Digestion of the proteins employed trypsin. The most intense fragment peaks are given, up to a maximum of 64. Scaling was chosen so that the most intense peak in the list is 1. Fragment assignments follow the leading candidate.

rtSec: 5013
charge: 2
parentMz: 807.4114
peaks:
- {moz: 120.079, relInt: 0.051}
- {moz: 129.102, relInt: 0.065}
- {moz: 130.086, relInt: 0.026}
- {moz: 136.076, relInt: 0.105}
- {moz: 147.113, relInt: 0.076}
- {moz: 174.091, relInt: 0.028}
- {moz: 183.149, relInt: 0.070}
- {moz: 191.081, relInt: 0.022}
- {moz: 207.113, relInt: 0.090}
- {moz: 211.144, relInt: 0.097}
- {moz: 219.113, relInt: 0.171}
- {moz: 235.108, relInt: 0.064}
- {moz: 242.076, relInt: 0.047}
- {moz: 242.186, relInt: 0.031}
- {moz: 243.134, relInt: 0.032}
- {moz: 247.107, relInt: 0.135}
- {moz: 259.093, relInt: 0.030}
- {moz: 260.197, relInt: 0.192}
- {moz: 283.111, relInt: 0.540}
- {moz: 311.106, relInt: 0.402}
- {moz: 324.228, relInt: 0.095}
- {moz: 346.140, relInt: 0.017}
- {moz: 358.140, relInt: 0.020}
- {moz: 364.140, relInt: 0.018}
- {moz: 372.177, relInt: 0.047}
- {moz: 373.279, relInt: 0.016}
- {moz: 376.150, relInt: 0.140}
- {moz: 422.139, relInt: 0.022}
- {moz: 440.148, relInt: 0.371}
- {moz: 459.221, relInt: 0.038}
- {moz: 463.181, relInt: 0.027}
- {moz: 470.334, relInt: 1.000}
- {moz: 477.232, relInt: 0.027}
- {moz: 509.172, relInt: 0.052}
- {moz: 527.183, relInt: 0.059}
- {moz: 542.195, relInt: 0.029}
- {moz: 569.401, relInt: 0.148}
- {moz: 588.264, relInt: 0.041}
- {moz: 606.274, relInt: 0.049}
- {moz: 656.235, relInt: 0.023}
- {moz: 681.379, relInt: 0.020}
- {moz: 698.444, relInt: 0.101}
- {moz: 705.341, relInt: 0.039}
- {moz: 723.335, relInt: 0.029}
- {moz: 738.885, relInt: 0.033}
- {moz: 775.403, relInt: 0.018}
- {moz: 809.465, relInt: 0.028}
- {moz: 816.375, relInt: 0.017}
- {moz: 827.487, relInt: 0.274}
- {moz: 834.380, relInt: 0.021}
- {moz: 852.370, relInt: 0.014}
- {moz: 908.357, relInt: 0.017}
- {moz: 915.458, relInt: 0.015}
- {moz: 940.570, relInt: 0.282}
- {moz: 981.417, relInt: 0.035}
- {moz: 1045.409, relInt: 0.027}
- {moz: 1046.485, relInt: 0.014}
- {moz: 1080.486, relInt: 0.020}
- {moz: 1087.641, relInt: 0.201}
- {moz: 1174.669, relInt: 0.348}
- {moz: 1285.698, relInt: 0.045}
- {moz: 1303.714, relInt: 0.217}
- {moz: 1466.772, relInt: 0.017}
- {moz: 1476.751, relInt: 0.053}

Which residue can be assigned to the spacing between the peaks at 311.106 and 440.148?
The gap comes to 129.042. The residue that fits is glutamate (E), residue mass 129.043.

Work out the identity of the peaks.
147.113 y1 +K
260.197 y2 +L
373.279 y3 +I
470.334 y4 +P
569.401 y5 +V
698.444 y6 +E
827.487 y7 +E
940.570 y8 +L
1087.641 y9 +F
1174.669 y10 +S
1303.714 y11 +E
1466.772 y12 +Y
311.106 b2 +M(+15.99)Y
440.148 b3 +E
527.183 b4 +S
1045.409 b8
129.102 y1-H2O
130.086 y1-NH3
242.186 y2-H2O
1285.698 y11-H2O
247.107 b2-CH4SO
376.150 b3-CH4SO
422.139 b3-H2O
463.181 b4-CH4SO
509.172 b4-H2O
656.235 b5-H2O
723.335 b6-CH4SO
852.370 b7-CH4SO
981.417 b8-CH4SO
1080.486 b9-CH4SO
283.111 a2
183.149 int. PI-CO
207.113 int. SF-CO
211.144 int. PI
235.108 int. SF
243.134 int. LE
259.093 int. EE
324.228 int. PIL
372.177 int. LEE
477.232 int. ESFL
120.079 imm(F)
136.076 imm(Y)

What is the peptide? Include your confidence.
M(+15.99)YESFLEEVPILK, 0.99

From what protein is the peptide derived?
cAMP-dependent protein kinase regulatory subunit (SMACR_03233, A0A8S9A2G6), residues 251 to 263.

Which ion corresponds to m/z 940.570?
mz=940.570; ion=y8; description=the last 8 residues (LEEVPILK), charge 1+